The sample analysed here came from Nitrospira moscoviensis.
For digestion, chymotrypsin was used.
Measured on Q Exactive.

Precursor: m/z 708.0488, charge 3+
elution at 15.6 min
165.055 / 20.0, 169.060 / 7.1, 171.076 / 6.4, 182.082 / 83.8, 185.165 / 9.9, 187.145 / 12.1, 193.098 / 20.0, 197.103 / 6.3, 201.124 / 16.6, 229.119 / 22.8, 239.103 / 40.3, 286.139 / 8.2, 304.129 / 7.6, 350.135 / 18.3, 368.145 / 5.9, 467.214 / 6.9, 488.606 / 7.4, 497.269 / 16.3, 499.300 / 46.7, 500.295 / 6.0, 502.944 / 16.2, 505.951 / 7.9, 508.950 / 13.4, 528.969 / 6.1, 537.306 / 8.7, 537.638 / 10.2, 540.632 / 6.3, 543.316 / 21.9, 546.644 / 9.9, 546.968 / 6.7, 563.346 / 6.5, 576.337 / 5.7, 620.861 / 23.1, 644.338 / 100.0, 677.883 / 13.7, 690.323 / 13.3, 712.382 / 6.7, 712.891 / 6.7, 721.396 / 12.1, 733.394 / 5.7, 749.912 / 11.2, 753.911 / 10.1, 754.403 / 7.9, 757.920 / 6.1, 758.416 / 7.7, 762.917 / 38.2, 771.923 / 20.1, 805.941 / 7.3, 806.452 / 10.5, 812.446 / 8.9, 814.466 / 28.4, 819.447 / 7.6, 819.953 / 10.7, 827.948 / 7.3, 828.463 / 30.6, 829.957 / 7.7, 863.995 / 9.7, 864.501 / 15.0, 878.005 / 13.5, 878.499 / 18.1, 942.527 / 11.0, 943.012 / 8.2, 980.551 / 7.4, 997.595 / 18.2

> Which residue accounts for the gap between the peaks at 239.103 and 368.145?
That is a gap of 129.042, so it matches glutamate (E) (residue mass 129.043).

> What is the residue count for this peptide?
Length: 19 residues.

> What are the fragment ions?
182.082 = y1 +Y, 239.103 = y2 +G, 368.145 = y3 +E, 467.214 = y4 +V, 997.595 = b9, 499.300 = b9++, 563.346 = b10++ +K, 620.861 = b11++ +D, 677.883 = b12++ +N, 721.396 = b13++ +S, 771.923 = b14++ +T, 828.463 = b15++ +I, 878.005 = b16++ +V, 942.527 = b17++ +E, 350.135 = y3-H2O, 197.103 = b2-NH3, 712.891 = b13-NH3++, 762.917 = b14-H2O++, 819.953 = b15-NH3++, 201.124 = internal-VT, 229.119 = internal-ID, 286.139 = internal-VEG, 878.499 = b16++ iso1

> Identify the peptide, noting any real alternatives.
GRAKRVTIDKDNSTIVEGY (secure, 99%)

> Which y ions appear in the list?
y1, y2, y3 and y4.